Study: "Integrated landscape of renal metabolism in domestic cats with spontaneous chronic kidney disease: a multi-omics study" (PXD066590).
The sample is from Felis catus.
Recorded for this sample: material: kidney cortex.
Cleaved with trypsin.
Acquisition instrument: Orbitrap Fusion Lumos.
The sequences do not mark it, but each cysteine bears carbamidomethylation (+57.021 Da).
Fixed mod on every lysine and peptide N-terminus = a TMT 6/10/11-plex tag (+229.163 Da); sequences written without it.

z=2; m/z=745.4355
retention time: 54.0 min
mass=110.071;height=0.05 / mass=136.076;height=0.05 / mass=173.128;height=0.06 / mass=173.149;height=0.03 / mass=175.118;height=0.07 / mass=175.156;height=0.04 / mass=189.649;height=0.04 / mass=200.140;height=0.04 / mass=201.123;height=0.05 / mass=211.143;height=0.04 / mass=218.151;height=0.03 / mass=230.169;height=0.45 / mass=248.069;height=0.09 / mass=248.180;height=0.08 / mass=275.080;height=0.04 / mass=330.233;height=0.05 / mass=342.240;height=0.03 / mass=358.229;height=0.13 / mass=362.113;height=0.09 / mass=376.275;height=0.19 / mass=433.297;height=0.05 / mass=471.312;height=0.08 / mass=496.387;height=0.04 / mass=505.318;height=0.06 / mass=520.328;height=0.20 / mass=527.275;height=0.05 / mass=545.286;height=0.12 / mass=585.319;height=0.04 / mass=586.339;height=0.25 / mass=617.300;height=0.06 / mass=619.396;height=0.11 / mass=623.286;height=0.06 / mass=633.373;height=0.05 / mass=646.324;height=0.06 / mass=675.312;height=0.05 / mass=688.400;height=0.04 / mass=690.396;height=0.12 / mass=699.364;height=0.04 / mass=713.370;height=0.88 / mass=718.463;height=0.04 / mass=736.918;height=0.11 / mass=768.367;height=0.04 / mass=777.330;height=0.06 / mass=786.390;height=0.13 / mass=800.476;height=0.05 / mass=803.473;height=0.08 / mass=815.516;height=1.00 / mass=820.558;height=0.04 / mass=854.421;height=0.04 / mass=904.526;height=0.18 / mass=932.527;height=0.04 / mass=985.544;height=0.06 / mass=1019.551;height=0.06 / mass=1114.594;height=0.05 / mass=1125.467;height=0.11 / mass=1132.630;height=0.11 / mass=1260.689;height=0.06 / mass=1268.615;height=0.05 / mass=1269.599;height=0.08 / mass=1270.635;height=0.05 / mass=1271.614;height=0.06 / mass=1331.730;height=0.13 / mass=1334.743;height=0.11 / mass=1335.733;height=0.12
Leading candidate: QLDTLGQEK - almost certain
Formula: C59[13C]8H114N14[15N]2O21; Error: +0.7 ppm; Explained intensity: 30%; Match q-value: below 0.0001; Precursor neutral mass: 1488.856 Da; Order taken from the database: none
Peak labels: 230.169 (whole tag), 586.339 (b3), 376.275 (y1), 904.526 (y6), 358.229 (b1), 690.396 (y4), 1132.630 (y8), 736.918 (precursor-NH3(2+)), 471.312 (b2), 803.473 (y5), 505.318 (y2), 985.544 (b7), 1019.551 (y7), 1114.594 (b8), 800.476 (b5), 633.373 (y3), 330.233 (a1)
Further peaks fit a co-eluting peptide: NGGSPGSPLIGQYCGSSNPR/3 at m/z 745.37, with 175.118 (y1), 545.286 (b4), 617.300 (y6), 699.364 (b6), 777.330 (y7), 786.390 (b7), 1125.467 (y10)